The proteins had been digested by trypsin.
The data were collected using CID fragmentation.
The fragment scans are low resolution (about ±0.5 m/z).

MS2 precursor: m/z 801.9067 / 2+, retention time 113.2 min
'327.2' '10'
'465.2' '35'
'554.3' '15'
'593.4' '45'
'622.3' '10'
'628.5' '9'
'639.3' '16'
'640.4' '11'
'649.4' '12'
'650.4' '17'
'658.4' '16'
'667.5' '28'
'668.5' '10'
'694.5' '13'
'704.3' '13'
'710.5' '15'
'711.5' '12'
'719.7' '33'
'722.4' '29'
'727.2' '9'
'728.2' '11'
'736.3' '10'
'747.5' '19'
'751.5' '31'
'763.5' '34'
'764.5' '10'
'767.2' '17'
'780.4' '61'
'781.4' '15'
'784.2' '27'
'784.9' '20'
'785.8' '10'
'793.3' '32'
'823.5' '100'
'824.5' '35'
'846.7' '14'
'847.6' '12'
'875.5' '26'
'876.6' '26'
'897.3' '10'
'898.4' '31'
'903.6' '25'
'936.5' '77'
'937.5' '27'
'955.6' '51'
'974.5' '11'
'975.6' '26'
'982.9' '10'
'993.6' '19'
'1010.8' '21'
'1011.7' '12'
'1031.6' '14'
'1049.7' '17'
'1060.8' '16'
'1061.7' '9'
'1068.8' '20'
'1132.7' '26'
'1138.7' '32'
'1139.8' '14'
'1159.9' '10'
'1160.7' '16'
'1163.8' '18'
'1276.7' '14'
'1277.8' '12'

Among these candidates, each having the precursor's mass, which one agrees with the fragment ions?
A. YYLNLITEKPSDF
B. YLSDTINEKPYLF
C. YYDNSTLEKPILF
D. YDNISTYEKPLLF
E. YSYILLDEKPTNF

The answer is A, YYLNLITEKPSDF. Matches (b and y ions) = 16 for A, 3 for B, 4 for C, 4 for D and 2 for E.

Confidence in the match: 0.99
Fragment assignments: 823.5 -> y7+, 936.5 -> y8+, 780.4 -> b6+, 593.4 -> y5+, 465.2 -> y4+, 824.5 -> y7+ M+1, 763.5 -> b6-NH3+, 1138.7 -> b9+, 793.3 -> precursor-H2O++, 722.4 -> y6+, 667.5 -> b5+, 937.5 -> y8+ M+1, 993.6 -> b8-NH3+, 1163.8 -> y10+, 1049.7 -> y9+, 650.4 -> b5-NH3+, 554.3 -> b4+, 781.4 -> b6+ M+1, 1139.8 -> b9+ M+1, 1276.7 -> y11+, 649.4 -> b5-H2O+, 1277.8 -> y11+ M+1, 327.2 -> b2+, 668.5 -> b5+ M+1, 764.5 -> b6-NH3+ M+1